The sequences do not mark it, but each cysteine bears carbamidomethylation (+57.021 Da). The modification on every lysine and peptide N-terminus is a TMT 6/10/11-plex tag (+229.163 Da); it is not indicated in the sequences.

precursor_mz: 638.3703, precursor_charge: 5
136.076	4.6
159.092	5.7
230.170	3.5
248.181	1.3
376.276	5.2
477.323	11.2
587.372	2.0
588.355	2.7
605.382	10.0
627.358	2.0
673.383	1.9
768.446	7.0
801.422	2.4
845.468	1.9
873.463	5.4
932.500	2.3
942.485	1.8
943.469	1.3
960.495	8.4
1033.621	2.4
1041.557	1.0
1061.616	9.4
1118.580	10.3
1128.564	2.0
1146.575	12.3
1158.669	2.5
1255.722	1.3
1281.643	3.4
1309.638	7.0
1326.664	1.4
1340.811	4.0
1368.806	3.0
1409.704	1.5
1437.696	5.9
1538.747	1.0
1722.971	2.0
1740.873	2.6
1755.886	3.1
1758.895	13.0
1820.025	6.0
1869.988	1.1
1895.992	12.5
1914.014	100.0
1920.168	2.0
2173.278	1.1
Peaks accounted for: 1061.616 -> b7, 1820.025 -> y15, 1340.811 -> a10, 230.170 -> intact tag, 1368.806 -> b10, 1158.669 -> b8, 801.422 -> y7, 1033.621 -> a7, 1722.971 -> y14, 1920.168 -> b13, 627.358 -> y5, 1255.722 -> b9, 2173.278 -> b16-H2O
Peptide candidates:
1. RREPGVHPPIPPKPSSPVSSPNQLR - 90%
PTMs: only the fixed ones
Formula: C136[13C]8H237N41[15N]2O38
Monoisotopic mass: 3186.8144 Da
Bond coverage: 8 of 24
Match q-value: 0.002
Protein match: Sciellin (SCEL, O95171)
Protein positions: 181-205
Precursor neutral mass: 3186.815 Da

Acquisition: Sample from Homo sapiens. Experimental condition: material: esophageal biopsy; multiplexed: Barrett's esophagus, paired adjacent normal and non-Barrett's control biopsies. The digest was prepared with trypsin. The mass spectrometer used for acquisition was Q Exactive HF-X. Peaks come from MaxQuant's processed lists, in which most multiply charged fragments are given as 1+.